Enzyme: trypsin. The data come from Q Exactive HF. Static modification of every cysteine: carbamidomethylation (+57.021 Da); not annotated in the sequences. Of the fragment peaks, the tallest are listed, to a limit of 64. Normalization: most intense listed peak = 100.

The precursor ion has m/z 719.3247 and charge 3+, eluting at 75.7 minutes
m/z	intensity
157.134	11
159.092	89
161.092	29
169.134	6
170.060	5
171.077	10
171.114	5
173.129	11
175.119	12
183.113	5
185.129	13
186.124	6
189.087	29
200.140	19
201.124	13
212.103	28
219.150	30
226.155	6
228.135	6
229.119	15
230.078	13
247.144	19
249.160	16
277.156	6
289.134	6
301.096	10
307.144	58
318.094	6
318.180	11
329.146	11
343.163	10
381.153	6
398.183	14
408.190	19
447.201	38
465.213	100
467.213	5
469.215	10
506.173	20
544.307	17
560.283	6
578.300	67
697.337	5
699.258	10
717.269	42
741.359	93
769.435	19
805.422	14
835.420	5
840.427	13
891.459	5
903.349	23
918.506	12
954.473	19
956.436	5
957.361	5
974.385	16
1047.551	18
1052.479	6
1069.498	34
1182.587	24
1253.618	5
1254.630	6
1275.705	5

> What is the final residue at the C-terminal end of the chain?
The residue is lysine (K).

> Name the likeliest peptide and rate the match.
1. TSSDDPNWALDNVYIGTCK (confidence 0.99)

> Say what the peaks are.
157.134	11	int AL-CO
159.092	89	imm W
161.092	29	a2
169.134	6	n/a
170.060	5	n/a
171.077	10	b2-H2O
171.114	5	int IG
173.129	11	n/a
175.119	12	n/a
183.113	5	n/a
185.129	13	int AL
186.124	6	n/a
189.087	29	b2
200.140	19	n/a
201.124	13	int LD-CO
212.103	28	int PN
219.150	30	n/a
226.155	6	n/a
228.135	6	n/a
229.119	15	int LD
230.078	13	int DN
247.144	19	n/a
249.160	16	int YI-CO
277.156	6	int YI
289.134	6	y2-H2O
301.096	10	n/a
307.144	58	y2
318.094	6	int SDD
318.180	11	n/a
329.146	11	int DNV
343.163	10	int LDN
381.153	6	n/a
398.183	14	int PNW
408.190	19	y3
447.201	38	y4-H2O
465.213	100	y4
467.213	5	n/a
469.215	10	n/a
506.173	20	b5
544.307	17	n/a
560.283	6	y5-H2O
578.300	67	y5
697.337	5	n/a
699.258	10	b7-H2O
717.269	42	b7
741.359	93	y6
769.435	19	n/a
805.422	14	n/a
835.420	5	n/a
840.427	13	y7
891.459	5	n/a
903.349	23	b8
918.506	12	n/a
954.473	19	y8
956.436	5	n/a
957.361	5	b9-NH3
974.385	16	b9
1047.551	18	n/a
1052.479	6	y9-NH3
1069.498	34	y9
1182.587	24	y10
1253.618	5	y11
1254.630	6	y11 M+1
1275.705	5	n/a

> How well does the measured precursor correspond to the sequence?
That is an error of -0.2 ppm, since the calculated m/z is 719.3249.

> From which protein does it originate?
Reelin (DPMN_004902, A0A9D4RW06), residues 771 to 789.